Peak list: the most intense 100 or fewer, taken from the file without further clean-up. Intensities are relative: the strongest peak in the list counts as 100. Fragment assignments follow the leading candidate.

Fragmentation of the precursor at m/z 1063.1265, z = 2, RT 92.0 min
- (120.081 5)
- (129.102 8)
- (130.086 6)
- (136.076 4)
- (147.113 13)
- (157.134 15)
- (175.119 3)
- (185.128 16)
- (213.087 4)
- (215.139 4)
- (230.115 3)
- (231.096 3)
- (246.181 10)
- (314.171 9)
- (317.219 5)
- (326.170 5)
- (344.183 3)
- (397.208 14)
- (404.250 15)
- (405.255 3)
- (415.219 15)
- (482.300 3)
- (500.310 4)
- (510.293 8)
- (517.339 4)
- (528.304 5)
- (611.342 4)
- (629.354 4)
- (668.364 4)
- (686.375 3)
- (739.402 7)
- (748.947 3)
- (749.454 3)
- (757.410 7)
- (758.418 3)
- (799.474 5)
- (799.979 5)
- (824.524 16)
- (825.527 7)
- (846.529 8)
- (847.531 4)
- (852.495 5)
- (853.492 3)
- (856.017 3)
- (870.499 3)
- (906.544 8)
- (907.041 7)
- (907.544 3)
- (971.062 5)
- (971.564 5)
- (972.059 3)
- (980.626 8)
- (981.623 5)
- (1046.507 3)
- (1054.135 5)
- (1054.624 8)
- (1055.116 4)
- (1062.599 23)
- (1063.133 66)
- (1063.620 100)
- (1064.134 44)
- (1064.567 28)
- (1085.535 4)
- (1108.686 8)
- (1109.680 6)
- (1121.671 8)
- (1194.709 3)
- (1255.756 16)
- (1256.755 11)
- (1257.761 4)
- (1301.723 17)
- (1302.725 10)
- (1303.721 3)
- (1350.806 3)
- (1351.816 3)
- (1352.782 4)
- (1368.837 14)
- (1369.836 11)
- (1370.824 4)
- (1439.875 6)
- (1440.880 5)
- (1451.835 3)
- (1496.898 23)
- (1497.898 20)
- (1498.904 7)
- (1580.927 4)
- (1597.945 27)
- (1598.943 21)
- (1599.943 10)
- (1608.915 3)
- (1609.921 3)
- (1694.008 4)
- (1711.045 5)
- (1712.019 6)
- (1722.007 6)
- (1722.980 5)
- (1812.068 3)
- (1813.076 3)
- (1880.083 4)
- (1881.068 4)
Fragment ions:
m/z 147.113: y1
m/z 246.181: y2
m/z 317.219: y3
m/z 404.250: y4
m/z 517.339: y5
m/z 824.524: y8
m/z 980.626: y9
m/z 1108.686: y10
m/z 1255.756: y11
m/z 1368.837: y12
m/z 1439.875: y13
m/z 1496.898: y14
m/z 748.947: y14^2
m/z 1597.945: y15
m/z 799.474: y15^2
m/z 1711.045: y16
m/z 856.017: y16^2
m/z 1812.068: y17
m/z 906.544: y17^2
m/z 971.062: y18^2
m/z 185.128: b2
m/z 314.171: b3
m/z 415.219: b4
m/z 528.304: b5
m/z 629.354: b6
m/z 686.375: b7
m/z 757.410: b8
m/z 870.499: b9
m/z 1301.723: b12
m/z 1608.915: b15
m/z 1722.007: b16
m/z 1880.083: b18
m/z 129.102: y1-H2O
m/z 130.086: y1-NH3
m/z 500.310: y5-NH3
m/z 1351.816: y12-NH3
m/z 1580.927: y15-NH3
m/z 1694.008: y16-NH3
m/z 397.208: b4-H2O
m/z 510.293: b5-H2O
m/z 611.342: b6-H2O
m/z 668.364: b7-H2O
m/z 739.402: b8-H2O
m/z 852.495: b9-H2O
m/z 157.134: a2
m/z 1054.624: p-NH3^2
m/z 213.087: int ET-H2O
m/z 215.139: int TL
m/z 230.115: int TGA
m/z 231.096: int ET
m/z 326.170: int LET-H2O
m/z 344.183: int LET
m/z 482.300: int PLISA
m/z 120.081: imm F
m/z 405.255: y4+i
m/z 749.454: y14^2+i
m/z 758.418: b8+i
m/z 799.979: y15^2+i
m/z 825.527: y8+i
m/z 853.492: b9-H2O+i
m/z 907.041: y17^2+i
m/z 907.544: y17^2+2i
m/z 971.564: y18^2+i
m/z 972.059: y18^2+2i
m/z 981.623: y9+i
m/z 1055.116: p-NH3^2+i
m/z 1109.680: y10+i
m/z 1256.755: y11+i
m/z 1257.761: y11+2i
m/z 1302.725: b12+i
m/z 1303.721: b12+2i
m/z 1369.836: y12+i
m/z 1440.880: y13+i
m/z 1497.898: y14+i
m/z 1498.904: y14+2i
m/z 1598.943: y15+i
m/z 1599.943: y15+2i
m/z 1609.921: b15+i
m/z 1813.076: y17+i
Likeliest peptide: ALETLTGALFQRPPLISAVK
Probability: 99%
Modifications: none
Share of listed intensity explained: 64%
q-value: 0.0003
Neutral mass: 2124.238 Da
Stretches of unproven order: A1-L2, P13-L15

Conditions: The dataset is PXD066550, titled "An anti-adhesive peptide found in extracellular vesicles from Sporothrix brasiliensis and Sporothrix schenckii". Organism(s): Sporothrix sp. Protein digestion was performed with trypsin. Fragment spectra were generated by HCD and measured on Orbitrap Exploris 480.